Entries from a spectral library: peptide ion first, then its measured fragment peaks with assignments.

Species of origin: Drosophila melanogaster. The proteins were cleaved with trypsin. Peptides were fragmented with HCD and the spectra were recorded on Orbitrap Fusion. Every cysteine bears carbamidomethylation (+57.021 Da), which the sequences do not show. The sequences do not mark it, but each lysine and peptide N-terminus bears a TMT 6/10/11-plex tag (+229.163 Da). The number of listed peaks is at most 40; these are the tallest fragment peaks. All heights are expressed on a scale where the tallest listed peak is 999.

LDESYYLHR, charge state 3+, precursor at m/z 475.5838
110.071 319 H immonium
112.087 28 R-NH3 immonium
119.049 53
136.075 999 Y immonium
155.093 23
156.592 33 y2^2
158.092 65 y1-NH3
175.119 315 y1
223.107 22
227.957 29
230.170 136 tag ion
251.150 55 internal LH
252.145 55
257.161 25
283.684 54
294.167 25 y2-H2O
295.151 75 y2-NH3
312.177 162 y2
315.259 28 a1
343.254 116 b1
376.275 38
425.261 191 y3
429.303 21
457.297 120
458.280 326 b2
502.298 32
559.329 92 a3
566.361 23
571.299 22 y4-NH3
587.323 263 b3
594.355 26
617.325 27
646.360 119 a4
656.345 96 b4-H2O
674.355 228 b4
718.372 61
751.386 28 y5
809.422 84 a5
819.409 23 b5-H2O
837.417 49 b5
ID confidence: 0.99

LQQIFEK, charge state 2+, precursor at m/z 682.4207
110.071 145
120.081 220 F immonium
136.076 128
159.092 120
176.160 92
201.106 97
227.957 170
230.170 999 tag ion
244.129 115
315.259 235 a1
343.254 336 b1
376.276 481 y1
414.292 90
433.297 88
471.312 249 b2
477.325 120
505.319 151 y2
533.281 105
543.370 131
571.376 111 a3
578.311 94
599.371 346 b3
649.349 247
652.386 330 y3
656.455 133
684.461 83 a4
703.417 213
712.454 162 b4
727.490 128
765.472 122 y4
790.451 83
814.524 83
859.522 89 b5
956.598 105
988.565 117 b6
1021.587 136 y6
1205.708 196
1206.711 272
1208.721 118
1209.715 175
ID confidence: 0.99

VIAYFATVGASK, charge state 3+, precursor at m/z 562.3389
120.081 918 F immonium
136.075 220 Y immonium
155.081 47 internal AT-H2O
155.118 26
157.097 35 internal VG
173.092 37 internal AT
173.128 118 internal TV-CO
183.113 27 internal TV-H2O
191.117 21
201.123 40 internal TV
226.154 32
227.960 41
230.169 184 tag ion
301.243 57 a1
302.149 104
329.238 142 b1
376.275 167 y1
412.250 24
414.328 21 a2
442.322 189 b2
463.307 338 y2
485.365 29 a3
498.292 21
513.360 601 b3
524.824 22
534.345 185 y3
573.357 36 y4-H2O
590.363 22
591.366 912 y4
648.428 136 a4
675.420 22
676.423 999 b4
690.435 121 y5
791.482 48 y6
795.496 65 a5
823.491 419 b5
894.528 171 b6
951.550 21
977.565 235 b7-H2O
995.573 64 b7
ID confidence: 0.99

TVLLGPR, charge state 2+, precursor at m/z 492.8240
112.087 130 R-NH3 immonium
114.102 52
115.086 91
116.070 52
140.082 146
155.081 91 internal GP
158.092 134 y1-NH3
175.119 285 y1
177.102 151
188.159 61
212.139 110
215.113 127
230.169 333 tag ion
255.145 525 y2-NH3
272.171 106 y2
303.222 97 a1
312.166 492 y3-NH3
329.193 140 y3
331.217 258 b1
376.275 81
402.291 131 a2
412.275 57 b2-H2O
425.250 145 y4-NH3
430.286 663 b2
442.277 103 y4
470.809 79
483.817 53 prec-H2O^2
515.374 137 a3
543.370 999 b3
555.361 168 y5
628.459 58 a4
654.428 186 y6
656.453 341 b4
713.475 328 b5
755.476 207
810.487 54
812.499 53
826.513 718
829.523 318
830.520 421
ID confidence: 0.99

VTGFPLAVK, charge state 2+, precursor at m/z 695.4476
110.071 420
120.081 126 F immonium
132.591 70
132.778 76
136.075 81
167.093 69
175.119 217
183.149 115 internal PL-CO
211.144 126 internal PL
227.954 129
227.963 151
230.170 999 tag ion
231.929 74
244.242 67
248.180 89
272.171 84
301.243 106 a1
329.238 287 b1
334.323 70
376.274 383 y1
430.287 148 b2
475.343 189 y2
486.274 74
487.309 264 b3
546.381 145 y3
606.382 271 a4
634.376 406 b4
659.464 82 y4
756.515 430 y5
813.997 77
816.517 90 a6
844.509 82 b6
915.547 119 b7
1057.510 71
1061.650 152 y8
1116.348 75
1123.592 77
1193.380 74
1232.760 149
1301.431 80
ID confidence: 0.99